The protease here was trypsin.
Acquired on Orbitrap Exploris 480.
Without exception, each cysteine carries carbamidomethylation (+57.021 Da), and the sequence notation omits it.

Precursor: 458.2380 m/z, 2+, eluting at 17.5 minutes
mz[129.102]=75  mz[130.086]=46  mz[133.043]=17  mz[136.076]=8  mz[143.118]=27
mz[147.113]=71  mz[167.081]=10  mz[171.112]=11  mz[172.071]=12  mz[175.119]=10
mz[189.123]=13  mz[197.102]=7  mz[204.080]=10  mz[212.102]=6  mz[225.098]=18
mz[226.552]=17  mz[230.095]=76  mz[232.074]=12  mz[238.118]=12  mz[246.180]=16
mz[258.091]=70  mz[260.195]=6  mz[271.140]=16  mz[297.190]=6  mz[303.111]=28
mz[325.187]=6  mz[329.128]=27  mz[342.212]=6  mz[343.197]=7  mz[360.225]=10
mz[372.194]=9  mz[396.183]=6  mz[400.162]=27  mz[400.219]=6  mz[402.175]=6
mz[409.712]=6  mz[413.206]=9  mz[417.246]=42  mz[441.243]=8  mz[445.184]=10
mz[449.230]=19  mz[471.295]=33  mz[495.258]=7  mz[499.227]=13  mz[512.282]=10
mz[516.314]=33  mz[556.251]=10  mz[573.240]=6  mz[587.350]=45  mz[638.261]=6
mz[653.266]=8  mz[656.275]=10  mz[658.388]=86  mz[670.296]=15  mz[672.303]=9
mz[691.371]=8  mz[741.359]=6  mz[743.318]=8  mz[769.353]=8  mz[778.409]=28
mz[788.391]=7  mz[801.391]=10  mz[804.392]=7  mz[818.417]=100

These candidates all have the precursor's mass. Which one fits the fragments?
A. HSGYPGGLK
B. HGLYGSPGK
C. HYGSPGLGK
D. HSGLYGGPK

A. Matched b and y ion counts: 9 for A, 3 for B, 5 for C and 6 for D.

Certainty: good, 95%
Annotation: 129.10 y1-H2O | 130.09 y1-NH3 | 136.08 imm. Y | 147.11 y1 | 197.10 a2 | 212.10 int. PGG | 225.10 b2 | 260.20 y2 | 325.19 int. PGGL | 445.18 b4 | 449.23 precursor-H2O^2 | 471.30 y5 | 638.26 b7-H2O | 656.28 b7 | 691.37 y7 | 769.35 b8 | 778.41 y8